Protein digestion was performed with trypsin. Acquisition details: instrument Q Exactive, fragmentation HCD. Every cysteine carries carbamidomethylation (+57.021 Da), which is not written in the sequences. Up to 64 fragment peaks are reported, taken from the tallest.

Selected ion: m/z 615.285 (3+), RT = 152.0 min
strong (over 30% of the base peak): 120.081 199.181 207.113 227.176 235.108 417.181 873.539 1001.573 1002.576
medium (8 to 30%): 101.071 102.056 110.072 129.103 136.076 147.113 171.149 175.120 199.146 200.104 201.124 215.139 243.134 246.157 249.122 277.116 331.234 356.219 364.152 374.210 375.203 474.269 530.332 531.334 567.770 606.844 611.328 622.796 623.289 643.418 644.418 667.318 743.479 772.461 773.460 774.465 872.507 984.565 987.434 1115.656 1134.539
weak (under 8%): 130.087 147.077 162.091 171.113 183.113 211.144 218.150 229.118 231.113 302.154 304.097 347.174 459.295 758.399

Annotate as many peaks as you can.
175.120 y1 +R, 246.157 y2 +A, 375.203 y3 +E, 474.269 y4 +V, 611.328 y5 +H, 758.399 y6 +F, 1134.539 y9 +FDN, 567.770 y9(2+), 667.318 y11(2+) +AQ, 235.108 b2 +SF, 364.152 b3 +E, 622.796 y10-18(2+), 623.289 y10-17(2+), 207.113 a2, 347.174 internal FAQ, 101.071 Q immonium, 102.056 E immonium, 110.072 H immonium, 120.081 F immonium

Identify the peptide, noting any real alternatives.
SFEFAQFDNFHVEAR, 0.99
Another precursor seems to contribute: LLEVELAQLAK (2+, m/z 613.87): 147.113 y1, 218.150 y2, 227.176 b2, 331.234 y3, 356.219 b3, 459.295 y4, 530.332 y5, 643.418 y6, 772.461 y7